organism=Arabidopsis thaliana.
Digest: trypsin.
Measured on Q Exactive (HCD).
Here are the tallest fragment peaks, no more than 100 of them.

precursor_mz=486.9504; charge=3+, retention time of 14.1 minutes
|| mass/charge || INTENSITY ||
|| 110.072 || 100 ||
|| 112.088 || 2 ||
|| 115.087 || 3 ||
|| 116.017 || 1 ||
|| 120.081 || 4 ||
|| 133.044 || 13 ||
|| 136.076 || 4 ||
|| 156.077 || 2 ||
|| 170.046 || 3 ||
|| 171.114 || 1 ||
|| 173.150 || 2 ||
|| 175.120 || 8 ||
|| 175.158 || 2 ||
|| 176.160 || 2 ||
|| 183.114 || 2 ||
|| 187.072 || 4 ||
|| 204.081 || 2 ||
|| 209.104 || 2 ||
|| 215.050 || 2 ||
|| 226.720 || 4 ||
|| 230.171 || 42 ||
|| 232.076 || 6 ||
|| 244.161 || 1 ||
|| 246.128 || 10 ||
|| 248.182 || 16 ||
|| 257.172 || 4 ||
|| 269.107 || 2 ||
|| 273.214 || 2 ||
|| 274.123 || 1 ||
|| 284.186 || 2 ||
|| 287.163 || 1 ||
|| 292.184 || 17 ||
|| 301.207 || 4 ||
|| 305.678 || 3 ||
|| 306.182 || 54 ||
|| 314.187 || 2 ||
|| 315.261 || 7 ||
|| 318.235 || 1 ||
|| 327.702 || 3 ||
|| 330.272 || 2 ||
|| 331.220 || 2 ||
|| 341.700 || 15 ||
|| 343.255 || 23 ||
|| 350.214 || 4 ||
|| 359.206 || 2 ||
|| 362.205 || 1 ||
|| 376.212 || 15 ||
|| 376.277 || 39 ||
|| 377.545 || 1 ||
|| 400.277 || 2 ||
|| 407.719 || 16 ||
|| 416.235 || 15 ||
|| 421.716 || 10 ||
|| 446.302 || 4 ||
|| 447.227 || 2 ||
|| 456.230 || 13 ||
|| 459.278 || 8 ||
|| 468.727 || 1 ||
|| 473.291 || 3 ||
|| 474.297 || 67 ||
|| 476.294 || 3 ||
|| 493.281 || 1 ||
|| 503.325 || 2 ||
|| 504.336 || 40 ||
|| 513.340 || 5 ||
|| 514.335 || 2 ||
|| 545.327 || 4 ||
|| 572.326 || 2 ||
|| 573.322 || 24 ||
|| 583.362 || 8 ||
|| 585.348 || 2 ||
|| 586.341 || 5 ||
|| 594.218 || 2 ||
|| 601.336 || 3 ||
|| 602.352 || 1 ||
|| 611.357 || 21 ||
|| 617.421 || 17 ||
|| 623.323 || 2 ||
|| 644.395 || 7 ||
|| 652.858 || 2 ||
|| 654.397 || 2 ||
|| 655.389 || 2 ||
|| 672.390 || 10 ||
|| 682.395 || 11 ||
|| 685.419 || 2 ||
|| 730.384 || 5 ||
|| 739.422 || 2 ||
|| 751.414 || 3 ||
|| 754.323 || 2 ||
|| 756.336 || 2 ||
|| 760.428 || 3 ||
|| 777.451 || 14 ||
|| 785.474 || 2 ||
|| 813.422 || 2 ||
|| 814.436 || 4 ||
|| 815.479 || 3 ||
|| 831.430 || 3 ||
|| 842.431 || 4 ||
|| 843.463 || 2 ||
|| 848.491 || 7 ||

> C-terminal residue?
Lysine [K].

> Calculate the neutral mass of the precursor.
Multiplying (m/z − 1.00728) by 3 gives a neutral mass of 1457.829 Da.

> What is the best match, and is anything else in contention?
(+229.16)-IMHAC(+57.02)IQK(+229.16) - strong, 90%

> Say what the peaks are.
110.072: immonium H; 133.044: immonium C(cam); 204.081: internal AC(+57.02)-CO; 209.104: internal HA; 230.171: intact tag; 232.076: internal AC(+57.02); 244.161: y2-NH3 2+; 246.128: internal C(+57.02)I-CO; 269.107: internal MH; 274.123: internal C(+57.02)I; 306.182: b3 2+; 315.261: a1; 341.700: b4 2+; 343.255: b1; 376.277: y1; 416.235: y5-NH3 2+; 421.716: b5 2+; 446.302: a2; 474.297: b2; 493.281: y6 2+; 504.336: y2; 583.362: a3; 611.357: b3; 617.421: y3; 654.397: a4; 655.389: a4 13C; 682.395: b4; 760.428: y4-NH3; 777.451: y4; 814.436: a5; 842.431: b5; 848.491: y5

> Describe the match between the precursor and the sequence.
The error is +2.8 ppm, given a calculated m/z of 486.9490.

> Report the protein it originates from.
Eukaryotic translation initiation factor 4G (EIF4G, Q76E23), residues 1242 to 1249 (shared; other genes: 3).